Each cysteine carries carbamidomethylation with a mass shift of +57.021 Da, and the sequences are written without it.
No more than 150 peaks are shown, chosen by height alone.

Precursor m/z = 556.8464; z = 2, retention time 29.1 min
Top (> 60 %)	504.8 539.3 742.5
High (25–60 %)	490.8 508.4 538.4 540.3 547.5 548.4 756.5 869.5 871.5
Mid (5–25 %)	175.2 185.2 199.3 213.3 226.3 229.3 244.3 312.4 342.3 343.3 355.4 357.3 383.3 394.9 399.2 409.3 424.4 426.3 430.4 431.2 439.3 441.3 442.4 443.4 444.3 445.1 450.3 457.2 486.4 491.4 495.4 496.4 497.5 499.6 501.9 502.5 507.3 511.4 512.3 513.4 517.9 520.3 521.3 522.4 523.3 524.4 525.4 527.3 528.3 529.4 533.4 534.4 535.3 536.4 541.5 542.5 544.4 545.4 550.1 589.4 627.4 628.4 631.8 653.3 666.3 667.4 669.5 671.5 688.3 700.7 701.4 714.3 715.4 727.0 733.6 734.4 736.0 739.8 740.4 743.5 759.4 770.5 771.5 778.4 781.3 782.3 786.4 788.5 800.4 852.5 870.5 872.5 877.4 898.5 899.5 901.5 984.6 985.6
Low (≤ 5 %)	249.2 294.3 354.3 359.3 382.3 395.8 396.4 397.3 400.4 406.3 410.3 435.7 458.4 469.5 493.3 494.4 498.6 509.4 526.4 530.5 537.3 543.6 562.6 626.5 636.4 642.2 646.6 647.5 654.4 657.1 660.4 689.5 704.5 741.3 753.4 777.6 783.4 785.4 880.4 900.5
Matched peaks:
y2 +PK: 244.3
y6: 669.5
y8 +AM: 871.5
y9 +L: 984.6
b4: 444.3
b6 +QV: 671.5
b7 +V: 770.5
b8 +V: 869.5
b4-H2O: 426.3
b6-H2O: 653.3
b8-NH3: 852.5
precursor-H2O(2+): 547.5
b7 isotope: 771.5
b8 isotope: 870.5
y8 isotope: 872.5
y9 isotope: 985.6
Hits:
- KLAMQVVVPK (99%)
Mods: none
Elemental formula: C51H93N13O12S
Monoisotopic mass: 1111.6787 Da
Bonds covered: 6 of 9
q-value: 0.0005
Precursor neutral mass: 1111.678 Da

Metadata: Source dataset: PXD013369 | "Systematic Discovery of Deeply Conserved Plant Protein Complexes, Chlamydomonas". The analysed material came from Chlamydomonas reinhardtii. Digest: trypsin. Precursor fragmentation: CID. The fragment scans are low resolution (about ±0.5 m/z).